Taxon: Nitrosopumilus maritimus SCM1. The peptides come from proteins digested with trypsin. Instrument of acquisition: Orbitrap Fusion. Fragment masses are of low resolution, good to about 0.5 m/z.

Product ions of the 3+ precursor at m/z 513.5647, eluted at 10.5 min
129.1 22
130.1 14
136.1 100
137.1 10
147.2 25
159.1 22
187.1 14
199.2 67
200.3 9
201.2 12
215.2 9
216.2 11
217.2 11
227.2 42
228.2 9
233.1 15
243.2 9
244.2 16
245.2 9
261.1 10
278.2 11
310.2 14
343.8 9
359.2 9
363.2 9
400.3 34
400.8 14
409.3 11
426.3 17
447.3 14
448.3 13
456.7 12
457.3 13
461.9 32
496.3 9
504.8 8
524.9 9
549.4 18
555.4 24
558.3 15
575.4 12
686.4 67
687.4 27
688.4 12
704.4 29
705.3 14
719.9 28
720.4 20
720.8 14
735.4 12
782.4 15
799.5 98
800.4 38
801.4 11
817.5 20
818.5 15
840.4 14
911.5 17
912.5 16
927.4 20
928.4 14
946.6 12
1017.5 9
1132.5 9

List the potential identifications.
YNEDAEIEQHYK
Assignment confidence: 0.99

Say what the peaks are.
136.1	imm. Y
686.4	y5-H2O+
400.3	y6-H2O++
704.4	y5+
687.4	y5-H2O+ 13C
147.2	y1+
129.1	y1-H2O+
817.5	y6+
705.3	y5+ 13C
310.2	y2+
447.3	y3+
946.6	y7+
575.4	y4+
409.3	y6++ or b7-H2O++
278.2	b2+
261.1	b2-NH3+
1132.5	y9+
1017.5	y8+